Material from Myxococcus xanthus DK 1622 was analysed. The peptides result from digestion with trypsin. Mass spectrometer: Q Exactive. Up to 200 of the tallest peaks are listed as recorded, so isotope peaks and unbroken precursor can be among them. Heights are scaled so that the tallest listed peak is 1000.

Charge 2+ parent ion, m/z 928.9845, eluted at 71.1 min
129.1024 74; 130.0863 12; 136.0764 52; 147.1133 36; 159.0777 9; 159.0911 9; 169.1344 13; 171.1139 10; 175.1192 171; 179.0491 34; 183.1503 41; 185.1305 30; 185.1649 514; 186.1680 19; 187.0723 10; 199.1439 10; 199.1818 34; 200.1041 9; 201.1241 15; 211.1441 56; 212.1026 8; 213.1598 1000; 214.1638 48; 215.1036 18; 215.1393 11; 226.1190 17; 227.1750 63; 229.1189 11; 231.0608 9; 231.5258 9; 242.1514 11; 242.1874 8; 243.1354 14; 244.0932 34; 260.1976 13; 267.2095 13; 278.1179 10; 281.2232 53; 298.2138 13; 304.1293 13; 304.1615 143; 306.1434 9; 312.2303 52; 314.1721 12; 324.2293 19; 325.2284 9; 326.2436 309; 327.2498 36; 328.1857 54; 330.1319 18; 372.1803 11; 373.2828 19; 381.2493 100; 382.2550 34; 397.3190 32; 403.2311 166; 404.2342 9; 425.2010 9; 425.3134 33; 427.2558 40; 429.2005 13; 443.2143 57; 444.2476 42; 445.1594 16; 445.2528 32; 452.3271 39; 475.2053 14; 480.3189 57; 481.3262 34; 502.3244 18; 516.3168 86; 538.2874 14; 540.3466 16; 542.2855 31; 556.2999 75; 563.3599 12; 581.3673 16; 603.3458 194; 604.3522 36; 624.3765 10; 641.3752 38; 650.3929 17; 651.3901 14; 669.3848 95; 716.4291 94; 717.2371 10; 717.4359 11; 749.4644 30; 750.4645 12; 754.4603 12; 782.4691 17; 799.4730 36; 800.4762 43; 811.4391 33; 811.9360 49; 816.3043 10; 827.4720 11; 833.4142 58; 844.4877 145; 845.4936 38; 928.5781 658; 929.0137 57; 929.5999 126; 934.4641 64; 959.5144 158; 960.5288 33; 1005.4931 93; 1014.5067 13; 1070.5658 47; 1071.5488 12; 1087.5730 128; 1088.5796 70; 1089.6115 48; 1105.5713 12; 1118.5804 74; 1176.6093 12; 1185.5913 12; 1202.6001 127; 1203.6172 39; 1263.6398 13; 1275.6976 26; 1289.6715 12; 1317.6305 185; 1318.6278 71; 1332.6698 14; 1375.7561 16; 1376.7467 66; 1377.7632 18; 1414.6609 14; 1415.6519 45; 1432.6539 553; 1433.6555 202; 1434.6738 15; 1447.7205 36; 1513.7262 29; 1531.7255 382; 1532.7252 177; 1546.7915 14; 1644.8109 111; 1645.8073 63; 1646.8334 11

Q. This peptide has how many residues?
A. 16 residues.

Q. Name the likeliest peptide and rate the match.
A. VLIVDDDQDQLSLVER, probability 0.99

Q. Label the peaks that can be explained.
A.
175.12: y1
304.16: y2
403.23: y3
516.32: y4
603.35: y5
716.43: y6
844.49: y7
959.51: y8
1087.57: y9
1202.60: y10
1317.63: y11
1432.65: y12
1531.73: y13
1644.81: y14
213.16: b2
326.24: b3
425.31: b4
1513.73: y13-H2O
185.16: a2
397.32: a4
199.18: LI-CO internal
201.12: LS internal
215.10: VD internal
227.18: LI internal
229.12: VE internal
231.06: DD internal
242.15: QL internal
244.09: DQ internal
328.19: IVD internal
330.13: VDD internal
443.21: IVDD internal
445.16: VDDD internal
186.17: a2 iso1
214.16: b2 iso1
327.25: b3 iso1
404.23: y3 iso1
604.35: y5 iso1
717.44: y6 iso1
845.49: y7 iso1
1088.58: y9 iso1
1318.63: y11 iso1
1433.66: y12 iso1
1532.73: y13 iso1
1645.81: y14 iso1
Likely co-fragmented peptide: VLVVDDVLATGGTAEATAR (2+, m/z 929.50): b3 312.23, y9 833.41, y10 934.46, y11 1005.49, y12 1118.58, y14 1332.67